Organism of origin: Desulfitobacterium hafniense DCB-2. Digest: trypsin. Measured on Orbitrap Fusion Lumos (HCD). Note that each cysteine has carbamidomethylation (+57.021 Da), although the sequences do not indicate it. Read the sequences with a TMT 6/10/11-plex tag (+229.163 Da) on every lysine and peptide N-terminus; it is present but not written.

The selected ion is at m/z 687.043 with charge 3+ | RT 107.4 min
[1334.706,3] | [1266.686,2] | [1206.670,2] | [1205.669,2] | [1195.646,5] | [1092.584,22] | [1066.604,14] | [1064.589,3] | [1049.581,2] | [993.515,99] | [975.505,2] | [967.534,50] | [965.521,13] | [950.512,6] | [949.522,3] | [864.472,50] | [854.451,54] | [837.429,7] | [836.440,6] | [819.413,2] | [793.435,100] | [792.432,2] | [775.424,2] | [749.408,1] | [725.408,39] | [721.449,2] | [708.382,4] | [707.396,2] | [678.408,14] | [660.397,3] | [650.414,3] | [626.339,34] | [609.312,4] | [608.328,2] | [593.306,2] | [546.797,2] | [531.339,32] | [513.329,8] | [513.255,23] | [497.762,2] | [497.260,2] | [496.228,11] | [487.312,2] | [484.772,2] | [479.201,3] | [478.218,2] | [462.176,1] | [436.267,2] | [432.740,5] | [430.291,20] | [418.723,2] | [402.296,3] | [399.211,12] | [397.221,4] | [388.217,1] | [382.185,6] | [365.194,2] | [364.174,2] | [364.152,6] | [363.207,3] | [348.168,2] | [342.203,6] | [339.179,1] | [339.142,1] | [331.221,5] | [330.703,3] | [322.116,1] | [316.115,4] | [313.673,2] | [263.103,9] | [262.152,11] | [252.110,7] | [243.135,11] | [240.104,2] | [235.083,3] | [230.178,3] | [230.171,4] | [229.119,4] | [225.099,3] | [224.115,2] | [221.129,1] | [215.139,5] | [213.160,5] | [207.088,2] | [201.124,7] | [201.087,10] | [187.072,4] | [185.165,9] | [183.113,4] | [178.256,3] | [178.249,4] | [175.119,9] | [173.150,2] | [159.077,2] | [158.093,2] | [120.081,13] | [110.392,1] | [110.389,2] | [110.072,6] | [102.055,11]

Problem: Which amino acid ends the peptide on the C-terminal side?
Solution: Residue: arginine (R).

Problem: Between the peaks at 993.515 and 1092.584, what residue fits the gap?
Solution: The residue matching the gap of 99.069 is valine (V), residue mass 99.068.

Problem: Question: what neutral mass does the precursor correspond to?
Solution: 2058.107 Da, where the mass equals 3 times (m/z − 1.00728).

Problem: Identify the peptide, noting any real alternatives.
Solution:
#1 TVTFDAEVLEVINHSR | secure, 99%

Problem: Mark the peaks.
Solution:
793.44  b5
993.52  b7
854.45  y7
967.53  y8
864.47  b6
725.41  y6
626.34  y5
531.34  b3
513.26  y4
1092.58  b8
430.29  b2
678.41  b4
1066.60  y9
965.52  a7
120.08  imm(F)
399.21  y3
496.23  y4-17
262.15  y2
243.14  int LE
102.06  imm(E)
201.09  int AE
263.10  int FD
185.17  int VL-28
175.12  y1
513.33  b3-18
252.11  int NH
201.12  int VT
837.43  y7-17
342.20  int EVL
950.51  y8-17
110.07  imm(H)
382.19  y3-17
364.15  int TFD
836.44  y7-18
331.22  b1
213.16  int VL
215.14  int LE-28
1195.65  y10
230.17  cleaved tag
609.31  y5-17
229.12  int EV
183.11  int VT-18
187.07  int DA
708.38  y6-17
316.12  int DAE
225.10  int HS
660.40  b4-18
949.52  y8-18
1064.59  a8
402.30  a2
1334.71  b10
650.41  a4
363.21  y6(2+)
159.08  int DA-28
313.67  y5(2+)
418.72  y7-18(2+)
224.12  int NH-28
1206.67  b9 13C
707.40  y6-18
365.19  int INH
975.51  b7-18
1205.67  b9
775.42  b5-18
207.09  int HS-18
158.09  y1-17
1266.69  y11
1049.58  y9-17
608.33  y5-18
339.14  int NHS

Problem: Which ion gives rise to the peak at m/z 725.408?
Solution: The peak at m/z 725.408 is assigned to y6, which represents the last 6 residues (VINHSR), charge 1+.

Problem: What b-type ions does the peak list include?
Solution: b1, b2, b3, b4, b5, b6, b7, b8, b9 and b10.

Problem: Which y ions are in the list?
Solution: y1, y2, y3, y4, y5, y6, y7, y8, y9, y10 and y11.